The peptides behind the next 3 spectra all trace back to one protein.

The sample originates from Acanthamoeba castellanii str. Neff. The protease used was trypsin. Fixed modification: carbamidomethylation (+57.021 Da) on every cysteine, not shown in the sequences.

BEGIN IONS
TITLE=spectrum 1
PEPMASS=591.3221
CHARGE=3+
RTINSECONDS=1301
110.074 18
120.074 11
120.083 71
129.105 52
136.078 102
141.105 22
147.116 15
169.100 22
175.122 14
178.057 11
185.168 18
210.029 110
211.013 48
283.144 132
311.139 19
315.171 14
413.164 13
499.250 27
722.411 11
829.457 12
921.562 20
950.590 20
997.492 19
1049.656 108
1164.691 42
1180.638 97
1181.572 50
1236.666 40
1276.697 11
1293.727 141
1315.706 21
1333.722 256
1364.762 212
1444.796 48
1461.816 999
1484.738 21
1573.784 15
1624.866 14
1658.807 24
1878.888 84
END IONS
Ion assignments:
y8: 950.590
y9 +V: 1049.656
y10 +D: 1164.691
y11 +E: 1293.727
y12 +A: 1364.762
y13 +P: 1461.816
b2 +FY: 311.139
y11-NH3: 1276.697
y13-NH3: 1444.796
y13-H2O²⁺: 722.411
a2: 283.144
internal PAED: 413.164
Call: FYPAEDVPRPIPSRK [very strong, 99%]

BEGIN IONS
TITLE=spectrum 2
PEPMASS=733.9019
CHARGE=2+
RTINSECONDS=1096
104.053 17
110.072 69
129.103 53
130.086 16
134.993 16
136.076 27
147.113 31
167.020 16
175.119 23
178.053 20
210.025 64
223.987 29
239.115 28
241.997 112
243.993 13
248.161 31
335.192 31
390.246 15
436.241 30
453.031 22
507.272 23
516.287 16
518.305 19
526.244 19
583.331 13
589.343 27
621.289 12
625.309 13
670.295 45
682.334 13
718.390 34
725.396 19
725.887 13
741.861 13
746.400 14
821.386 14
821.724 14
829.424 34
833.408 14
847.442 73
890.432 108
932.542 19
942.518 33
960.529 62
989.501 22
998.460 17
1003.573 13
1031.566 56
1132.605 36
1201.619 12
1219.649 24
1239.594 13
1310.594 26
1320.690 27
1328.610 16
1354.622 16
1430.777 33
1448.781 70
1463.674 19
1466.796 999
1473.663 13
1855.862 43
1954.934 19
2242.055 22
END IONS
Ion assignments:
y1 +K: 147.113
y2 +T: 248.161
y3 +S: 335.192
y4 +T: 436.241
y5 +A: 507.272
b5: 583.331
b6 +Y: 746.400
b7 +T: 847.442
b8 +I: 960.529
b9 +A: 1031.566
b9²⁺: 516.287
b10 +T: 1132.605
b11 +S: 1219.649
b12 +T: 1320.690
y1-H2O: 129.103
y1-NH3: 130.086
b7-H2O: 829.424
b8-H2O: 942.518
a9: 1003.573
precursor-NH3²⁺: 725.396
precursor: 1466.796
immonium Y: 136.076
Call: RINQAYTIATSTK [very strong, 99%]

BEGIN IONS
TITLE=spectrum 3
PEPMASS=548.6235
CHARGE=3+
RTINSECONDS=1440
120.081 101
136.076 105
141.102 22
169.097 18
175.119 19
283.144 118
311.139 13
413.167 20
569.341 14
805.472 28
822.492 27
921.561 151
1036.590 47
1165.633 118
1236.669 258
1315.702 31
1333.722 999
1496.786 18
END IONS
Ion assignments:
y1 +R: 175.119
y5: 569.341
y7 +PR: 822.492
y8 +V: 921.561
y9 +D: 1036.590
y10 +E: 1165.633
y11 +A: 1236.669
y12 +P: 1333.722
y13 +Y: 1496.786
b2 +FY: 311.139
y7-NH3: 805.472
y12-H2O: 1315.702
a2: 283.144
internal PA-CO: 141.102
internal PA: 169.097
internal PAED: 413.167
immonium F: 120.081
immonium Y: 136.076
Call: FYPAEDVPRPIPSR [very strong, 99%]

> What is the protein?
Large ribosomal subunit protein eL6 (ACA1_369520, L8GY75).

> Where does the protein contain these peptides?
FYPAEDVPRPIPSR (73-86), FYPAEDVPRPIPSRK (73-87), RINQAYTIATSTK (144-156).

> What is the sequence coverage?
Coverage: 28 of 245 residues, 11%.